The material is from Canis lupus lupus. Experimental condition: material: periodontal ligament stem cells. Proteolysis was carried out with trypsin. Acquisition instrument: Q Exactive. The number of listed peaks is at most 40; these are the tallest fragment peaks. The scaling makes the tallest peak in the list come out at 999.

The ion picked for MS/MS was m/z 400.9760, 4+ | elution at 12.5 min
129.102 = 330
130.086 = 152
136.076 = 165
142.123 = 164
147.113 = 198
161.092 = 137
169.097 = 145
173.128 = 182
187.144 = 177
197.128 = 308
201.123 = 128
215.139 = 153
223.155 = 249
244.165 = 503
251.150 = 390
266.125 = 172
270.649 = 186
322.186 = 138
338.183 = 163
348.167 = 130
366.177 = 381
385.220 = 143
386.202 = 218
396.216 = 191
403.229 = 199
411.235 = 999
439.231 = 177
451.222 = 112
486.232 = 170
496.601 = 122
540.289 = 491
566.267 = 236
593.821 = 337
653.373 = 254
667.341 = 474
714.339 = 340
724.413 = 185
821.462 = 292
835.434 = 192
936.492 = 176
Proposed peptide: ITSIHIDPALHQQK 99%
Modified residues: none | Elemental formula: C71H117N21O21 | Theoretical neutral mass: 1599.8733 Da | Precursor mass error: +1.0 ppm | Backbone bonds with an ion: 10 of 13 | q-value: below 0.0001 | Precursor neutral mass: 1599.875 Da | Residues the ladder does not order: S3-I4, H5-I6
Fragment annotation:
129.102 = 330 <y1-H2O>
130.086 = 152 <y1-NH3>
136.076 = 165 <unknown>
142.123 = 164 <unknown>
147.113 = 198 <y1>
161.092 = 137 <unknown>
169.097 = 145 <internal PA>
173.128 = 182 <internal SI-CO>
187.144 = 177 <a2>
197.128 = 308 <b2-H2O>
201.123 = 128 <internal SI>
215.139 = 153 <b2>
223.155 = 249 <internal IH-CO>
244.165 = 503 <unknown>
251.150 = 390 <internal IH>
266.125 = 172 <internal HQ>
270.649 = 186 <y4²⁺>
322.186 = 138 <internal ALH>
338.183 = 163 <internal SIH>
348.167 = 130 <unknown>
366.177 = 381 <internal HID>
385.220 = 143 <y3-H2O>
386.202 = 218 <y3-NH3>
396.216 = 191 <y10³⁺>
403.229 = 199 <y3>
411.235 = 999 <y7²⁺>
439.231 = 177 <internal TSIH>
451.222 = 112 <unknown>
486.232 = 170 <unknown>
496.601 = 122 <y13³⁺>
540.289 = 491 <y4>
566.267 = 236 <unknown>
593.821 = 337 <y10²⁺>
653.373 = 254 <y5>
667.341 = 474 <unknown>
714.339 = 340 <unknown>
724.413 = 185 <y6>
821.462 = 292 <y7>
835.434 = 192 <unknown>
936.492 = 176 <y8>